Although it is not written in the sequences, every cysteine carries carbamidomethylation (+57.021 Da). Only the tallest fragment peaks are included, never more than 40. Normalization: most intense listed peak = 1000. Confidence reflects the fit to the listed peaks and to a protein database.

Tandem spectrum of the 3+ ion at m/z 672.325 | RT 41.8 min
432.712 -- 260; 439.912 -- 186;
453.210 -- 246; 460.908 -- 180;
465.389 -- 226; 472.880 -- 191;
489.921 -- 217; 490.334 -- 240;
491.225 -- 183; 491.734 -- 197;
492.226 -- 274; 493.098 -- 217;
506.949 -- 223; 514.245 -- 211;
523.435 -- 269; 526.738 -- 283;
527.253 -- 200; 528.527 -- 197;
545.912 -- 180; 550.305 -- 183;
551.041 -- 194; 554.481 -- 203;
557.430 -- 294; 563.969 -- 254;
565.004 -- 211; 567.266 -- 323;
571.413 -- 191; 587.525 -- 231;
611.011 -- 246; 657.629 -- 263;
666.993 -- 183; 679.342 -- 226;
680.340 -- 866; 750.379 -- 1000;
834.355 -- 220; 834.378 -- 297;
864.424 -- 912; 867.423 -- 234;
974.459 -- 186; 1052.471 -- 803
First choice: FAPNHADLDAVNAEDFLR (90%)
Modified residues: none | Calculated monoisotopic mass: 2013.9545 Da | Backbone bonds with an ion: 7 of 17 | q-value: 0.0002 | Protein match: D-xylose 1-dehydrogenase (CCNA_02738, A0A0H3C9W0) | Position in protein: 105-122 | Taxon: Caulobacter vibrioides
Peak labels:
y_7²⁺	432.712
b_9²⁺	491.225
b_10²⁺	526.738
y_4	550.305
b_5	567.266
y_5	679.342
y_12-H2O²⁺	680.340
y_6	750.379
y_7	864.424
b_10	1052.471

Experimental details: Species sampled: Caulobacter vibrioides NA1000. enzyme=trypsin. Mass spectrometer used: timsTOF Pro.